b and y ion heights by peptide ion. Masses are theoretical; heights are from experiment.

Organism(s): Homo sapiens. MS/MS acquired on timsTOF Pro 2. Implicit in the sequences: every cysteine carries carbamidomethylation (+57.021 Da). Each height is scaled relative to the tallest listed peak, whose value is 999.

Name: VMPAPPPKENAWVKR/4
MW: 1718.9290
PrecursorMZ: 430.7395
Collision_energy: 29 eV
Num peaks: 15
303.214 584 y2
387.224 62 y6^2
402.282 595 y3
515.793 477 y8^2
564.320 393 y9^2
566.795 51 b11^2
588.362 999 y4
612.846 713 y10^2
659.399 314 y5
661.372 483 y11^2
773.442 236 y6
902.484 163 y7
1030.579 168 y8
1127.632 443 y9
1224.685 118 y10

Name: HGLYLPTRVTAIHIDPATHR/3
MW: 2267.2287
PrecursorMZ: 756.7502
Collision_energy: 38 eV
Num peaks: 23
195.088 805 b2
471.235 611 b4
473.746 389 y8^2
484.263 715 y4
530.288 833 y9^2
581.315 715 y5
584.319 381 b5
605.341 777 b11^2
661.883 999 b12^2
681.372 576 b6
696.342 62 y6
786.954 728 b14^2
809.426 576 y7
842.966 527 y15^2
844.468 846 b15^2
892.994 500 b16^2
899.508 513 y16^2
981.039 978 y17^2
1037.581 652 y18^2
1037.589 513 b9
1066.092 375 y19^2
1209.674 569 b11
1322.758 416 b12

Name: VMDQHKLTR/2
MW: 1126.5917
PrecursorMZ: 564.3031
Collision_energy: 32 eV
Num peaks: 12
276.167 707 y2
346.143 369 b3
389.251 530 y3
517.346 353 y4
611.261 553 b5
654.405 999 y5
739.356 284 b6
782.463 353 y6
852.440 569 b7
897.490 392 y7
953.487 292 b8
1028.531 569 y8

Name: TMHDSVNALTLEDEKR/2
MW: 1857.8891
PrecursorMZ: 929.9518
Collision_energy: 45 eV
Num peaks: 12
432.257 999 y3
485.181 389 b4
547.283 518 y4
572.213 92 b5
785.325 398 b7
789.410 444 y6
856.362 194 b8
890.458 361 y7
1374.722 342 y12
1489.749 351 y13
1556.690 361 b14
1684.785 342 b15

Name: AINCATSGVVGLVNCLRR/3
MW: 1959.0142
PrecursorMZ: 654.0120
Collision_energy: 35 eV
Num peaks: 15
299.171 134 b3
459.202 141 b4
494.279 126 y8^2
543.814 204 y9^2
593.348 162 y10^2
621.859 155 y11^2
631.287 185 b6
665.375 216 y12^2
715.898 556 y13^2
718.378 147 y5
751.417 999 y14^2
831.432 384 y15^2
888.454 401 y16^2
987.552 115 y8
1086.620 103 y9

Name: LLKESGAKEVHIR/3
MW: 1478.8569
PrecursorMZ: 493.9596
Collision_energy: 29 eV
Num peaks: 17
227.175 564 b2
425.262 500 y3
478.774 603 b9^2
498.783 999 y9^2
524.330 441 y4
563.304 902 y10^2
571.345 370 b5
627.352 500 y11^2
628.366 830 b6
653.373 661 y5
653.380 513 b12^2
683.894 636 y12^2
781.468 519 y6
852.505 162 y7
909.526 532 y8
996.559 422 y9
1125.601 234 y10

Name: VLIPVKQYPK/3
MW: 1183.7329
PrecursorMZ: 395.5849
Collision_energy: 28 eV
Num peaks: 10
244.166 483 y2
381.729 612 y6^2
407.229 637 y3
430.255 556 y7^2
486.797 637 y8^2
535.287 250 y4
663.382 798 y5
762.451 999 y6
859.504 951 y7
972.588 403 y8

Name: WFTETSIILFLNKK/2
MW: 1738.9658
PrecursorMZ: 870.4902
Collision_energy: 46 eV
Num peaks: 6
649.403 999 y5
762.487 426 y6
875.571 440 y7
1075.687 546 y9
1406.825 733 y12
1553.894 679 y13